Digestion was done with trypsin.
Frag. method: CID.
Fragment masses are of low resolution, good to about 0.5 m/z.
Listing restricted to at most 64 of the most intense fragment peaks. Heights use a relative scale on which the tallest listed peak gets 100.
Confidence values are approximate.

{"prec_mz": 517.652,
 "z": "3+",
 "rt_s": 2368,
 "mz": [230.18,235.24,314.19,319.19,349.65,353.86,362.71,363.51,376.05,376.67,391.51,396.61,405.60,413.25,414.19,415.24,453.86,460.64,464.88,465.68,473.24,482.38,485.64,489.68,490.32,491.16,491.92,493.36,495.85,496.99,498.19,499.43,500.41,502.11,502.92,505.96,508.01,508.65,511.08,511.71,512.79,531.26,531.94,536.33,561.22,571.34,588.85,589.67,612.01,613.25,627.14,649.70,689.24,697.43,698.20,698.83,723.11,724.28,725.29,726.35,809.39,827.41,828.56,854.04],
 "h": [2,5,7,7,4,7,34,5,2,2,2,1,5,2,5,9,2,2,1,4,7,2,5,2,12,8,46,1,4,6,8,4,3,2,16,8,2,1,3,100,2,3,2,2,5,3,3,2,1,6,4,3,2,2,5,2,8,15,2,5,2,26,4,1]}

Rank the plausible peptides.
  (tmt)-IGVNLTPHNK(tmt) - confident

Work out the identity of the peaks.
[(490.32, "y2"), (724.28, "y4"), (362.71, "y4^2"), (613.25, "b4"), (726.35, "b5"), (827.41, "b6"), (414.19, "b6^2"), (531.26, "b8^2"), (473.24, "y2-NH3"), (511.71, "p-H2O^3"), (725.29, "y4 M+1"), (828.56, "b6 M+1")]

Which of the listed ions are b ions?
b4, b5, b6 and b8.

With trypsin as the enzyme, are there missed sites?
Zero.

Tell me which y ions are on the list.
y2 and y4.